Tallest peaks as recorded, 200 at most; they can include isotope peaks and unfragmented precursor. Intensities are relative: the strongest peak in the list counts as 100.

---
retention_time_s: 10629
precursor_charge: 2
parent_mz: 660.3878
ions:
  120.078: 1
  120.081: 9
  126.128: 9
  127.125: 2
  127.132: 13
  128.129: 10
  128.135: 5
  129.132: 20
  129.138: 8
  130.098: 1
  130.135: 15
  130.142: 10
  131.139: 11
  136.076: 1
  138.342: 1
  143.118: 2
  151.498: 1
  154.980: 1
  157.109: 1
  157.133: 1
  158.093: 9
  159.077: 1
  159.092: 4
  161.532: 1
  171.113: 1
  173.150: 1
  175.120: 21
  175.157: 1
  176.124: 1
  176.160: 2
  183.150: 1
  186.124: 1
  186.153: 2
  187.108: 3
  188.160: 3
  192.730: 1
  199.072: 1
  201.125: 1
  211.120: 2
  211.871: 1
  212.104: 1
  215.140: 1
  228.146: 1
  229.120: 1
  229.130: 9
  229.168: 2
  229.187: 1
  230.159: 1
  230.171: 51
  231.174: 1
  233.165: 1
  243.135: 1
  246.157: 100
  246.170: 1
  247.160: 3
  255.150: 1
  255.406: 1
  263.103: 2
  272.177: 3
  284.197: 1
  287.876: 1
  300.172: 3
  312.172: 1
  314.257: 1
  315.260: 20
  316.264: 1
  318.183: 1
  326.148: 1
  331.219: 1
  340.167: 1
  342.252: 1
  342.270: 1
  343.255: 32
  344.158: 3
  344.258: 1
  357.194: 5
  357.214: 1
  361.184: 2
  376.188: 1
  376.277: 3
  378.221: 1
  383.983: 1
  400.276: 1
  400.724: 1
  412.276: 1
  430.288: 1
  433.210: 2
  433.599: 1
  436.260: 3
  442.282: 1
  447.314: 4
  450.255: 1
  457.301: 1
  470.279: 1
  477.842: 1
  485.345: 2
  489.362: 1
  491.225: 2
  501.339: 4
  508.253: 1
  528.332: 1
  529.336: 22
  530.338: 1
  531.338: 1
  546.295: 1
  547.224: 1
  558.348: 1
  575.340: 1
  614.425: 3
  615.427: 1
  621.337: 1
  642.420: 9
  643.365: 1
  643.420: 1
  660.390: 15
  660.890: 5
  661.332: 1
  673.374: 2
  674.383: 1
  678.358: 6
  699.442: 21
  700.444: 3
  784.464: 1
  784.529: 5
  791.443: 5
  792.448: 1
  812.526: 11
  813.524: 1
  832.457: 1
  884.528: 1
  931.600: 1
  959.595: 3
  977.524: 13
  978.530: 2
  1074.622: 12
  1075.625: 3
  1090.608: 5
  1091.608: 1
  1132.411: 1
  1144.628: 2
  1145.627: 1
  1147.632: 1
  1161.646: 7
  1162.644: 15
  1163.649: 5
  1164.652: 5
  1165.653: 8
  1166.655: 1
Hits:
1) [TMT6plex]-IWLGLFDAR (prob. 0.99)
Modified residues: a TMT 6/10/11-plex tag on the N-terminus; Elemental formula: C61[13C]4H99N14[15N]O14; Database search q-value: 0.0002; Organism: Homo sapiens; Order not fixed by the main ion series: none
Ions assigned: 120.081 immonium F, 126.128 tag reporter, 127.125 tag reporter, 127.132 tag reporter, 128.129 tag reporter, 128.135 tag reporter, 129.132 tag reporter, 129.138 tag reporter, 130.135 tag reporter, 130.142 tag reporter, 131.139 tag reporter, 143.118 internal-LG-CO, 157.109 y(1)-H2O, 158.093 y(1)-NH3, 159.092 immonium W, 171.113 internal-LG, 175.120 y(1), 176.124 y(1) M+1, 228.146 y(2)-H2O, 229.130 y(2)-NH3, 230.171 intact tag, 231.174 intact tag M+1, 246.157 y(2), 247.160 y(2) M+1, 263.103 internal-FD, 272.177 internal-WL-CO, 284.197 internal-LGL, 300.172 internal-WL, 315.260 a(1), 316.264 a(1) M+1, 318.183 internal-GLF, 343.255 b(1), 344.158 y(3)-NH3, 344.258 b(1) M+1, 357.194 internal-WLG, 361.184 y(3), 376.188 internal-LFD, 433.210 internal-GLFD, 470.279 internal-WLGL, 491.225 y(4)-NH3, 501.339 a(2), 508.253 y(4), 529.336 b(2), 530.338 b(2) M+1, 531.338 b(2) M+2, 614.425 a(3), 615.427 a(3) M+1, 621.337 y(5), 642.420 b(3), 643.420 b(3) M+1, 660.390 parent 2+, 660.890 parent 2+ M+1, 678.358 y(6), 699.442 b(4), 700.444 b(4) M+1, 784.529 a(5), 791.443 y(7), 792.448 y(7) M+1, 812.526 b(5), 813.524 b(5) M+1, 931.600 a(6), 959.595 b(6), 977.524 y(8), 978.530 y(8) M+1, 1074.622 b(7), 1075.625 b(7) M+1

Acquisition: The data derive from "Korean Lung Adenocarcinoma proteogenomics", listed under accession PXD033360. Source species: Homo sapiens. Conditions of this sample: material: lung tissue; clinical group: never-smoker lung adenocarcinoma without EGFR or ALK alteration; extract: tryptic peptides, high-pH reversed-phase fraction, global proteome; fraction: 9. Proteins were subjected to digestion with trypsin. MS instrument: Q Exactive | fragmentation: HCD.